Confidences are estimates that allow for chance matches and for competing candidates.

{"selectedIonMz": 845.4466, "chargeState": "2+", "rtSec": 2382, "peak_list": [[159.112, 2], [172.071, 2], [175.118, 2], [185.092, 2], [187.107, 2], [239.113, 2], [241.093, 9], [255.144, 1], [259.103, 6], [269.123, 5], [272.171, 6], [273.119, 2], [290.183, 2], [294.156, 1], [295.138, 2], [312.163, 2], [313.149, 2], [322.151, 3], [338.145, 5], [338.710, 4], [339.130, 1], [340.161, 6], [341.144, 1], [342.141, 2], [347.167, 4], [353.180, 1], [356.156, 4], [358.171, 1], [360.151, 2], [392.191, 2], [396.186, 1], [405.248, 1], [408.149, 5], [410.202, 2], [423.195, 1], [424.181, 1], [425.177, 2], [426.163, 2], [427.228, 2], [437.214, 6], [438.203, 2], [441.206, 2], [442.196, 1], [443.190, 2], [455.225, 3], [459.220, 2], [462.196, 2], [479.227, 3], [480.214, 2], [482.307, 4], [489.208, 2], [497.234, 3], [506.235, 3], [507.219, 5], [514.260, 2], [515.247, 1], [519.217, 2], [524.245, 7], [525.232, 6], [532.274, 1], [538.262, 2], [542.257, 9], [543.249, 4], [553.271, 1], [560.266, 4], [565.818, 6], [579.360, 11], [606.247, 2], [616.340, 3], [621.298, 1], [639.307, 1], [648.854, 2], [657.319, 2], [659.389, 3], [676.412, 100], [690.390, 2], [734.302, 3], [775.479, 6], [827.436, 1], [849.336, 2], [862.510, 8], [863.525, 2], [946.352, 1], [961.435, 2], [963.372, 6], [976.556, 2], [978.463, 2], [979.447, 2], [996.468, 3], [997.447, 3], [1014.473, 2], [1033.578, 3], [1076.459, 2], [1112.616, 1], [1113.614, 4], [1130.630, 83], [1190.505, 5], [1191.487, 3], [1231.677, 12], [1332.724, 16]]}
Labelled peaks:
| m/z | ion |
|---|---|
| 159.112 | internal SV-CO |
| 172.071 | b2 |
| 175.118 | y1 |
| 187.107 | internal SV |
| 241.093 | b3-H2O |
| 255.144 | y2-NH3 |
| 259.103 | b3 |
| 269.123 | internal PGN |
| 272.171 | y2 |
| 340.161 | b4-H2O |
| 341.144 | b4-NH3 |
| 356.156 | internal PGNS |
| 358.171 | b4 |
| 405.248 | internal PPPL |
| 441.206 | b5-H2O |
| 442.196 | b5-NH3 |
| 455.225 | internal PGNSV |
| 459.220 | b5 |
| 482.307 | y4 |
| 532.274 | a6 |
| 542.257 | b6-H2O |
| 560.266 | b6 |
| 565.818 | y11++ |
| 579.360 | y5 |
| 616.340 | y12++ |
| 639.307 | b7-H2O |
| 657.319 | b7 |
| 659.389 | y6-NH3 |
| 676.412 | y6 |
| 775.479 | y7 |
| 862.510 | y8 |
| 976.556 | y9 |
| 996.468 | b11-H2O |
| 997.447 | b11-NH3 |
| 1014.473 | b11 |
| 1033.578 | y10 |
| 1112.616 | y11-H2O |
| 1130.630 | y11 |
| 1231.677 | y12 |
| 1332.724 | y13 |
Call: GNSVTTPGNSVPPPLPR, 0.99
Modifications: none
Molecular formula: C73H120N22O24
Theoretical neutral mass: 1688.8846 Da
Precursor mass error: -3.5 ppm
Intensity explained: 69%
Bond coverage: 14 of 16
Protein: WD repeat-containing protein 20 (WDR20, Q8TBZ3)
Residues: 415-431
Precursor neutral mass: 1688.879 Da

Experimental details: The sample was prepared from Homo sapiens. The peptide ions were fragmented by HCD.